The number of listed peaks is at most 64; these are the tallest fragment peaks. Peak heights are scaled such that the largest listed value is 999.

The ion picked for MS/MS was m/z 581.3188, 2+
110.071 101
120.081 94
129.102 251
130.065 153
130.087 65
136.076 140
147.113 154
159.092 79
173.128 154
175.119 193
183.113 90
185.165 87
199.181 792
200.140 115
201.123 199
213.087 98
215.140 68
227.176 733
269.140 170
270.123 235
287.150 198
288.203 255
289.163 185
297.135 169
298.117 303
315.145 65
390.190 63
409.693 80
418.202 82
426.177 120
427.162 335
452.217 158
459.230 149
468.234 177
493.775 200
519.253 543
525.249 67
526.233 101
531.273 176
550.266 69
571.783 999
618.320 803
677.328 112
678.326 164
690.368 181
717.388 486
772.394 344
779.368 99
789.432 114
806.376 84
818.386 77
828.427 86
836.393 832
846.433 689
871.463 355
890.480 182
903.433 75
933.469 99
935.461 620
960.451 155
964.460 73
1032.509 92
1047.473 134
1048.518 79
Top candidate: LLVGTQM(ox)DLR
Estimated probability: 99%
Not ruled out: none close
Molecular formula: C49H88N14O16S | Mass error: +0.6 ppm | Matched intensity: 35% | Neutral mass: 1160.623 Da
Fragment matches:
175.119,y1
288.203,y2
550.266,y4
678.326,y5
779.368,y6
390.190,y6²⁺
836.393,y7
935.461,y8
468.234,y8²⁺
227.176,b2
772.394,y7-CH4SO
818.386,y7-H2O
409.693,y7-H2O²⁺
871.463,y8-CH4SO
459.230,y8-H2O²⁺
199.181,a2

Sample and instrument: Sampled organism(s): Scophthalmus maximus. Sample details: material: liver lipid droplets; time: 48 hours post-injection; treatment: PBS injection (control). Enzyme used for proteolysis: trypsin. Instrument = Q Exactive HF; fragmentation = HCD.